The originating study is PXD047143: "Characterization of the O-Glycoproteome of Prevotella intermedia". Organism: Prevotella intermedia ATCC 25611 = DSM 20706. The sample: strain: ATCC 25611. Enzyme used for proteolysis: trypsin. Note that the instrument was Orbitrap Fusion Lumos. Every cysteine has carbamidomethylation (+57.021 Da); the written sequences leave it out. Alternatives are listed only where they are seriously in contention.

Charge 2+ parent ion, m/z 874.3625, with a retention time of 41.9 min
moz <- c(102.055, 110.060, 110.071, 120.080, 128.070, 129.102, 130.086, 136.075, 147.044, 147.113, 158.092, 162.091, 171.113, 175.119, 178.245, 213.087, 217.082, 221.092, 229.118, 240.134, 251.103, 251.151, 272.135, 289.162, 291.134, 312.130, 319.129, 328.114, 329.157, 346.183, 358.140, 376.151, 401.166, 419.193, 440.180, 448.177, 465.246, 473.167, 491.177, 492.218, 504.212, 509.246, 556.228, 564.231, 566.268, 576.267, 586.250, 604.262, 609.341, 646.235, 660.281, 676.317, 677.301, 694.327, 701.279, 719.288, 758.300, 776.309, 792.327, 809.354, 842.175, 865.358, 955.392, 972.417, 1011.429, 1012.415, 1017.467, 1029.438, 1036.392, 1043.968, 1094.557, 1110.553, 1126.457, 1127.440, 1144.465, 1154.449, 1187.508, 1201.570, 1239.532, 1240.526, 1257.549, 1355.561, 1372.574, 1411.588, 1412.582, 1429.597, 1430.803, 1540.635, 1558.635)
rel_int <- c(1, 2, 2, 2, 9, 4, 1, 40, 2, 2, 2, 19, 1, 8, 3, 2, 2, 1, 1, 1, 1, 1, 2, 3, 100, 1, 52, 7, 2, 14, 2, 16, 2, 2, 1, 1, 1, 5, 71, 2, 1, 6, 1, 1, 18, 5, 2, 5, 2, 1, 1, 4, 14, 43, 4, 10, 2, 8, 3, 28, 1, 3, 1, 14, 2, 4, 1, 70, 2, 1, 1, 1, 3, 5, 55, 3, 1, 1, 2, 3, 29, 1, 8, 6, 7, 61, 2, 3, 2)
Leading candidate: [Delta:H(2)C(2)]-YEGDLDGYDQGYGNR
Conf.: leaning, 80%
Annotated peaks: 102.055 -> imm(E) | 136.075 -> imm(Y) | 158.092 -> y1-NH3 | 162.091 -> a1 | 175.119 -> y1 | 221.092 -> int GY | 229.118 -> int DL | 272.135 -> y2-NH3 | 289.162 -> y2 | 291.134 -> a2 | 319.129 -> b2 | 329.157 -> y3-NH3 | 346.183 -> y3 | 358.140 -> b3-H2O | 376.151 -> b3 | 401.166 -> int GDLD | 473.167 -> b4-H2O | 491.177 -> b4 | 492.218 -> y4-NH3 | 509.246 -> y4 | 566.268 -> y5 | 576.267 -> a5 | 586.250 -> b5-H2O | 604.262 -> b5 | 677.301 -> y6-NH3 | 694.327 -> y6 | 701.279 -> b6-H2O | 719.288 -> b6 | 758.300 -> b7-H2O | 776.309 -> b7 | 792.327 -> y7-NH3 | 809.354 -> y7 | 865.358 -> precursor-H2O^2+ | 955.392 -> y8-NH3 | 972.417 -> y8 | 1011.429 -> y9-H2O | 1012.415 -> y9-NH3 | 1029.438 -> y9 | 1036.392 -> b9-H2O | 1126.457 -> y10-H2O | 1127.440 -> y10-NH3 | 1144.465 -> y10 | 1239.532 -> y11-H2O | 1240.526 -> y11-NH3 | 1257.549 -> y11 | 1355.561 -> y12-NH3 | 1372.574 -> y12 | 1411.588 -> y13-H2O | 1412.582 -> y13-NH3 | 1429.597 -> y13 | 1540.635 -> y14-H2O | 1558.635 -> y14